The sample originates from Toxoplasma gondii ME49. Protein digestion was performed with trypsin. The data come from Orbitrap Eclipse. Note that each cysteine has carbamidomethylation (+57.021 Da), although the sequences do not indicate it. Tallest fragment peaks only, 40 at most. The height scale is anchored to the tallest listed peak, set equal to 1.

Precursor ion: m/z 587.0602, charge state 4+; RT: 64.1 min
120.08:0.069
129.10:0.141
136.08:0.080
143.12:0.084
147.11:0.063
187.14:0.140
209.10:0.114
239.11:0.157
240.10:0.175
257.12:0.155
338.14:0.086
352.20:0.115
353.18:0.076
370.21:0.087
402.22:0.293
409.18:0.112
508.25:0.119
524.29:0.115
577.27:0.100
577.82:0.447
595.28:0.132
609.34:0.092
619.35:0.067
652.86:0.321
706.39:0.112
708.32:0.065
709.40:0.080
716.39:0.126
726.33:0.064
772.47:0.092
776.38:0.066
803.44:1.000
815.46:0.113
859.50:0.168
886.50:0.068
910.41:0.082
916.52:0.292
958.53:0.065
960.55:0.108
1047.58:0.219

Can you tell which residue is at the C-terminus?
It is lysine (K).

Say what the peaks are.
- 147.11: y1
- 772.47: y7
- 859.50: y8
- 960.55: y9
- 1047.58: y10
- 524.29: y10++
- 609.34: y12++
- 652.86: y13++
- 709.40: y14++
- 209.10: b2
- 338.14: b3
- 409.18: b4
- 508.25: b5
- 595.28: b6
- 726.33: b7
- 129.10: y1-H2O
- 577.27: b6-H2O
- 708.32: b7-H2O
- 910.41: b9-H2O

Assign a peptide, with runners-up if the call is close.
AHEAVSMTTLSGLSTSANQALKK
Confidence in the match: 0.99

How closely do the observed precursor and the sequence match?
Calculated m/z 587.0587 implies an error of +2.6 ppm.

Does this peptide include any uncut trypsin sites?
The enzyme failed to cut after K22, giving a count of 1.

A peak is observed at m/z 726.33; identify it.
m/z 726.33 is due to b7, that is, the first 7 residues (AHEAVSM), charge 1+.